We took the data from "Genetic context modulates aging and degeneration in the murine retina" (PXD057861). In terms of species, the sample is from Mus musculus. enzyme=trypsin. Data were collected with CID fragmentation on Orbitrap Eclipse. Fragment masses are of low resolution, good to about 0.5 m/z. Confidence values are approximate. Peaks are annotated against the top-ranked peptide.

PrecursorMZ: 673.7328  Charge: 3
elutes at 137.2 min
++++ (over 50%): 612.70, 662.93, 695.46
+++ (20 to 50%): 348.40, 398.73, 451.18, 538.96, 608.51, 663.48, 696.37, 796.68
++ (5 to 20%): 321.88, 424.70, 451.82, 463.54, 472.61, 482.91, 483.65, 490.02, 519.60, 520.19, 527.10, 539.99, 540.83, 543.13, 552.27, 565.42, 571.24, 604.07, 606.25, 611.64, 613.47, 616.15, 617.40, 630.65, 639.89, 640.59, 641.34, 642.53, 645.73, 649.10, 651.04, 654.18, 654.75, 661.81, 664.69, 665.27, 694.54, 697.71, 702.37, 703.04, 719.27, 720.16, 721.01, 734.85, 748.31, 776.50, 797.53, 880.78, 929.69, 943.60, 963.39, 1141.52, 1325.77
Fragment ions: y1 +K[TMTpro] 451.18 | y3 +PF 695.46 | y3^2 348.40 | y4 +T 796.68 | y4^2 398.73 | y5 +F 943.60 | y8^2 +PFL 651.04 | b3 +[TMTpro]-EAT 606.25 | b4 +L 719.27 | b6 +PF 963.39 | b7^2 +L 538.96 | b8^2 +F 612.70 | b9^2 +T 662.93 | b10-H2O^2 or b4-NH3 702.37 | y3 M+1 696.37 | y4 M+1 797.53
Best candidate: [TMTpro]-EATLPFLFTPFK[TMTpro]
Match confidence: 99%
Could also be: none in contention
Modifications: a TMTpro tag on the N-terminus and a TMTpro tag on K12
Chemical formula: C87[13C]14H153N15[15N]4O23
Intensity explained: 49%
Cleavages seen: 7 of 11
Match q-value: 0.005
Source protein: GPI ethanolamine phosphate transferase 1 (Pign, Q9R1S3)
Position in protein: 380-391